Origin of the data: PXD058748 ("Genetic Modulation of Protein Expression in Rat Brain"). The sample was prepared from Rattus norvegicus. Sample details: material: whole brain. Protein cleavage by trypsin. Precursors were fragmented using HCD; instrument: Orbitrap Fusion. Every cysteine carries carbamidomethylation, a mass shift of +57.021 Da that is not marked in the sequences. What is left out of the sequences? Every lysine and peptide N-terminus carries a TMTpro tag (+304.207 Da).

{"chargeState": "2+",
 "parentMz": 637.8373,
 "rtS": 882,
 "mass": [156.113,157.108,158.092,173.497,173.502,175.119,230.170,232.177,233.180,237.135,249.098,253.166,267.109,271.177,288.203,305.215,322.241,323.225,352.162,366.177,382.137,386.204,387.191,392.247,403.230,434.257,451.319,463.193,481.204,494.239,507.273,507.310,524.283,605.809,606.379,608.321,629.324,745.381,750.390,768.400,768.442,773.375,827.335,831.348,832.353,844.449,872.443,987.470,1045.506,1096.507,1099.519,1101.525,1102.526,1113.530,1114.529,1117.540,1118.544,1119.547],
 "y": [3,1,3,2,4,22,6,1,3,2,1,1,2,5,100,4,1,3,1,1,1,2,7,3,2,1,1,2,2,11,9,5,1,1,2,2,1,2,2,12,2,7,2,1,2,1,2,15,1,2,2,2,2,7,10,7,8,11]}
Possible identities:
1. SDEHVDIR (very high, 99%)
Precursor error: +1.0 ppm
Intensity explained: 70%
Bonds covered: 6 of 7
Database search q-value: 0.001
Source protein: Similar to CG31653-PA, isoform CRA_a (Bltp3b, A6IFS5)
Protein positions: 567-574
Measured neutral mass: 1273.660 Da
Residues the ladder does not order: E3-H4
Assignments: 288.203 y2, 175.119 y1, 987.470 b6, 768.400 y6, 494.239 b6 2+, 507.273 b2, 773.375 b4, 387.191 b4 2+, 271.177 y2-NH3, 305.215 intact tag, 158.092 y1-NH3, 392.247 b1, 267.109 int. EH, 386.204 y3-NH3, 403.230 y3, 872.443 b5, 745.381 a4, 608.321 a3, 481.204 int. DEHV, 750.390 y6-H2O, 237.135 int. HV, 366.177 int. EHV, 352.162 int. HVD, 844.449 a5, 629.324 precursor-NH3 2+, 382.137 int. DEH, 157.108 y1-H2O, 249.098 int. EH-H2O